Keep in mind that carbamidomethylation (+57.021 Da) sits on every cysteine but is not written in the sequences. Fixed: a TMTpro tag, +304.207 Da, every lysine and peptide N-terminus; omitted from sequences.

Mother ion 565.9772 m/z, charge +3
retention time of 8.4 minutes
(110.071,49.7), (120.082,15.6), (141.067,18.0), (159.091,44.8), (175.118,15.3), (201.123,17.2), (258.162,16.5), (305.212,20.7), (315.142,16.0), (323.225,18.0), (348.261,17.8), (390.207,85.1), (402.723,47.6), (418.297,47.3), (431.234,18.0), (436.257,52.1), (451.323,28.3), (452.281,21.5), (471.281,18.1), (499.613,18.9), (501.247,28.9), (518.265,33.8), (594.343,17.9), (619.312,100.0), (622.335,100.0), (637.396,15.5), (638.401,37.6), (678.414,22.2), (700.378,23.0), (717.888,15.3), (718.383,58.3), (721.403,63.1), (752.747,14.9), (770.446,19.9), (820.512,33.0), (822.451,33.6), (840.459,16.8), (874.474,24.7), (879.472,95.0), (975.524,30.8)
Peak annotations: {"175.12": "y1", "390.21": "y4", "518.27": "y5", "619.31": "y6", "718.38": "y7", "874.47": "y9", "975.52": "y10", "436.26": "b1", "622.34": "b2", "721.40": "b3", "822.45": "b4", "879.47": "b5", "501.25": "y5-NH3", "700.38": "y7-H2O", "594.34": "a2", "201.12": "internal VT", "159.09": "imm W", "305.21": "tag ion"}
Best hit: MWVTGVVTQGASR
Estimated confidence: almost certain, 99%
Molecular formula: C68[13C]7H123N19[15N]2O21S
Theoretical neutral mass: 1694.9099 Da
Error: -0.1 ppm
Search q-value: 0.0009
From protein: Lactadherin (MFGE8, Q08431)
Protein positions: 136-148
Taxon: Homo sapiens
Order not shown by the fragments: G10-S12

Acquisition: Organism(s): Homo sapiens. Conditions of this sample: run type: fraction series; material: spinal cord tissue; extract: high-pH reversed-phase peptide fraction; fraction: 25. The digest was prepared with trypsin. Precursors were fragmented using HCD; instrument: Orbitrap Astral.